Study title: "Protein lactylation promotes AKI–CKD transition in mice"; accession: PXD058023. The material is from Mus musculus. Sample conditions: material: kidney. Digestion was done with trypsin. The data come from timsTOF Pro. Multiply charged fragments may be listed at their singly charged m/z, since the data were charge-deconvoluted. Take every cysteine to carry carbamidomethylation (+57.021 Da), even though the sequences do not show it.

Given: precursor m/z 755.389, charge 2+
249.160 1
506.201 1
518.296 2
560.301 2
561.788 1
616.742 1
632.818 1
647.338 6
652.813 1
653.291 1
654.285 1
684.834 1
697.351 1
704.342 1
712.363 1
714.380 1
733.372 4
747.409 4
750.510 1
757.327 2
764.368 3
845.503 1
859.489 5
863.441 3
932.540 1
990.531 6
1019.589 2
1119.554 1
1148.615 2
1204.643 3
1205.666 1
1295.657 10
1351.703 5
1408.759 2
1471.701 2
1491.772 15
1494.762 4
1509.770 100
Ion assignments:
| m/z | ion |
|---|---|
| 560.301 | y(6) |
| 647.338 | y(7) +S |
| 859.489 | y(9) +LV |
| 990.531 | y(10) +M |
| 1204.643 | y(11) +K[+86.0368] |
| 1351.703 | y(12) +M[+15.9949] |
| 764.368 | b(6) |
| 863.441 | b(7) +V |
| 1509.770 | p |
Assignment: GTM[+15.9949]K[+86.0368]MLVSGAGDIK (good)
PTMs: oxidation on M3 and hydroxyisobutyrylation on K4
Molecular formula: C63H112N16O22S2
Calculated mass: 1508.7579 Da
Bond coverage: 7 of 13
From protein: T-complex protein 1 subunit zeta (Cct6a, P80317)
Organism: Mus musculus
Observed mass: 1508.763 Da